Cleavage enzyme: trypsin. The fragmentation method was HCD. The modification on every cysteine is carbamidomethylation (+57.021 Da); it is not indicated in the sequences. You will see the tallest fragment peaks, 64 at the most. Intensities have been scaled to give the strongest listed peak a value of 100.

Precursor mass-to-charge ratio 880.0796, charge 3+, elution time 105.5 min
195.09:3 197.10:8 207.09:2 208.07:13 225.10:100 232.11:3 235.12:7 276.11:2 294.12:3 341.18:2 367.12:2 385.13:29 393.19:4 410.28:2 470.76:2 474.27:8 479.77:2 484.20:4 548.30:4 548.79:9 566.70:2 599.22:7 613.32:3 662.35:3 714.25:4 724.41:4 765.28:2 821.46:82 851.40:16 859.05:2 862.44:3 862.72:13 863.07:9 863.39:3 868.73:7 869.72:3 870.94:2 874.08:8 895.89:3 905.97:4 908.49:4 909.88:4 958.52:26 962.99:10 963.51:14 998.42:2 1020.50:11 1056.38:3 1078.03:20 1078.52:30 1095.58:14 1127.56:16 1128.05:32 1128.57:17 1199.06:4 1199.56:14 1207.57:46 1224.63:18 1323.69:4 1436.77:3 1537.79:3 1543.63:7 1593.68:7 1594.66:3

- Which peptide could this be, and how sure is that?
  SHCVDDNSWTLVEHHPHLGLER
Reliability: 0.99

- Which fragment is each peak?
  a2 at 197.10; b2-H2O at 207.09; b2 at 225.10; int(HP) at 235.12; b3-H2O at 367.12; b3 at 385.13; y8-H2O²⁺ at 470.76; y4 at 474.27; y8²⁺ at 479.77; b4 at 484.20; y9²⁺ at 548.30; b5 at 599.22; y11²⁺ at 662.35; b6 at 714.25; y6 at 724.41; y7 at 821.46; y14²⁺ at 862.44; p-H2O³⁺ at 874.08; y15²⁺ at 905.97; y8 at 958.52; y16²⁺ at 962.99; y17²⁺ at 1020.50; y18²⁺ at 1078.03; y18²⁺ M+1 at 1078.52; y9 at 1095.58; y19²⁺ at 1127.56; y19²⁺ M+1 at 1128.05; y20-NH3²⁺ at 1199.06; y20²⁺ at 1207.57; y10 at 1224.63; y11 at 1323.69; y12 at 1436.77; b13 at 1543.63

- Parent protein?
  Growth factor receptor-bound protein 10 (GRB10, Q13322), residues 201 to 222.